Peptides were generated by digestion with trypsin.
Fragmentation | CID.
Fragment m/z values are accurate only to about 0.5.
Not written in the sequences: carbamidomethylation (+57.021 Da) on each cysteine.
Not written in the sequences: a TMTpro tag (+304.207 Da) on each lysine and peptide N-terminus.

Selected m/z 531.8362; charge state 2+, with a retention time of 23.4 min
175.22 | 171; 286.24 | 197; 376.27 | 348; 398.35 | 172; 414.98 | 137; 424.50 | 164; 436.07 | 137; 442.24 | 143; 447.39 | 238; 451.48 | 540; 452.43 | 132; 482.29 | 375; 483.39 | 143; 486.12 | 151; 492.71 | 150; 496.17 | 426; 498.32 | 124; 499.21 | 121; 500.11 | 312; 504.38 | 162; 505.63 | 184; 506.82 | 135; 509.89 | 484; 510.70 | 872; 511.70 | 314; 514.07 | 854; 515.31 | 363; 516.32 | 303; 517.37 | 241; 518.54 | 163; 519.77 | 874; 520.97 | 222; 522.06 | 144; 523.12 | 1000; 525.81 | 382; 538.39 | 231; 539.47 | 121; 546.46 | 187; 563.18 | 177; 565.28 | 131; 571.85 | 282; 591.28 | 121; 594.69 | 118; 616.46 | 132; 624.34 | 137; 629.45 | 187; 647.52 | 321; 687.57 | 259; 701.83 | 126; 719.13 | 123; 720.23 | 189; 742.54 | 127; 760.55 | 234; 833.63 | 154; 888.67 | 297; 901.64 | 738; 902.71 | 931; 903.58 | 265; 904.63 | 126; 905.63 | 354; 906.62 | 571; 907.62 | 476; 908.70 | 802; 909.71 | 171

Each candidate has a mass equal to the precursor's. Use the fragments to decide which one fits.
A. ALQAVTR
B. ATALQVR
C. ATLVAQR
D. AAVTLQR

Selected: D, AAVTLQR.

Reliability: 0.95
Fragment assignments: 175.22 = y(1); 616.46 = y(5); 687.57 = y(6); 376.27 = b(1); 447.39 = b(2); 546.46 = b(3); 647.52 = b(4); 760.55 = b(5); 888.67 = b(6); 286.24 = y(2)-NH3; 398.35 = y(3)-H2O; 629.45 = b(4)-H2O; 742.54 = b(5)-H2O; 523.12 = p-H2O++